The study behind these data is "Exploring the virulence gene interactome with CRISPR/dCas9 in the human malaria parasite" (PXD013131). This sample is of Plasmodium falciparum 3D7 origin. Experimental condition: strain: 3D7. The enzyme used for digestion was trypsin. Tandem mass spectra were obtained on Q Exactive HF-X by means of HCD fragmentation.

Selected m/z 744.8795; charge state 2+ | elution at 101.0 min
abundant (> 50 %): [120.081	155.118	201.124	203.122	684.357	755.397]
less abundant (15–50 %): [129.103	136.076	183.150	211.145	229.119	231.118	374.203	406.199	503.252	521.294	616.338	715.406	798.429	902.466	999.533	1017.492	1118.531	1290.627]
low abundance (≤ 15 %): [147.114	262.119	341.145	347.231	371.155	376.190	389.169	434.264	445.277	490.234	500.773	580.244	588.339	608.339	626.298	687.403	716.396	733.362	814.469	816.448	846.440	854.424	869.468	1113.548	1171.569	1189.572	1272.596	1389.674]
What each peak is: 120.08: imm F, 201.12: a2+, 755.40: y6+, 902.47: y7+, 136.08: imm Y, 999.53: y8+, 229.12: b2+, 129.10: y1-H2O+, 147.11: y1+, 376.19: b3+, 608.34: y5+, 445.28: y4+, 490.23: b4+, 626.30: internal PFFYA
Proposed sequence: DIFNPFFYALNK (0.99)
Modified residues: none
Theoretical neutral mass: 1487.7449 Da
Error: -0.3 ppm
Matched intensity: 36%
Bonds covered: 8 of 11
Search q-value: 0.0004
Protein: Cytochrome b-c1 complex subunit 9, putative (PF3D7_0622600, C0H4H6)
Residues: 27-38
Taxon: Plasmodium falciparum
Order taken from the database: D1-I2, A9-N11